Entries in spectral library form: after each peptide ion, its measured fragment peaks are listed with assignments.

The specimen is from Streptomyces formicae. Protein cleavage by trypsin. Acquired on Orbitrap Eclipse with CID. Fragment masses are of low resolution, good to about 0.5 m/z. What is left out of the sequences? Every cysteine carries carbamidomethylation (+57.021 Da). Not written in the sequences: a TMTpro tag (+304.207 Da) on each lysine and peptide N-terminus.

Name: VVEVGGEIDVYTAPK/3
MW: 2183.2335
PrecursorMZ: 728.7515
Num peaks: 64
415.35 2
451.34 2 y_1
487.74 2
544.25 3 b_8^2+
547.20 2
547.58 3
548.39 84 y_2
549.34 10
581.13 1
601.85 3 b_9^2+
602.41 2
619.49 7 y_3
632.34 2
633.13 1
650.80 1
651.37 14 b_10^2+
651.82 3
655.33 2
657.70 1
669.68 1
670.46 1
676.48 1
679.72 2
682.87 1
683.35 2
684.25 1
685.11 1
687.57 1
692.77 1
693.24 3
693.75 2
694.22 2
696.74 1
697.70 2
701.55 2
702.06 2
702.67 2
705.79 3
706.61 2
710.10 2
710.73 12
711.30 8
719.81 3
720.43 5 y_4
732.99 5 b_11^2+
746.79 2
747.12 1
774.34 6
774.84 6
783.46 9 b_12^2+
783.92 4
809.33 2
809.64 4
809.95 100 b_13-H2O^2+
810.48 71
811.91 2
818.94 7 b_13^2+
819.32 4
819.63 3
849.24 1
883.49 2 y_5
974.50 1
1202.55 3 b_9
1301.74 2 b_10
Posterior probability: 0.99

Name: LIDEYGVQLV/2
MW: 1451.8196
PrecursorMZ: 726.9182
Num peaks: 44
231.18 1 y_2
285.19 1
341.27 2
359.21 4 y_3
451.29 2
498.27 4 y_5-NH3
508.35 2
515.31 2
531.39 1
533.78 1
538.87 1
547.87 36
587.05 2
611.41 1
611.96 22
621.87 2
653.37 1
653.84 1
654.30 1
659.66 3
667.68 2
668.48 100
670.23 2
677.32 1
678.43 3 y_6
689.40 1
691.66 1
692.17 1
700.77 1
702.61 15
703.72 1
709.35 4
712.93 2
714.73 1
715.32 1
717.86 3 precursor-H2O^2+
775.49 3 b_4
938.54 6 b_5
995.52 7 b_6
1030.54 1
1094.59 17 b_7
1095.63 3 b_7 isotope
1222.67 9 b_8
1223.67 2 b_8 isotope
Posterior probability: 0.99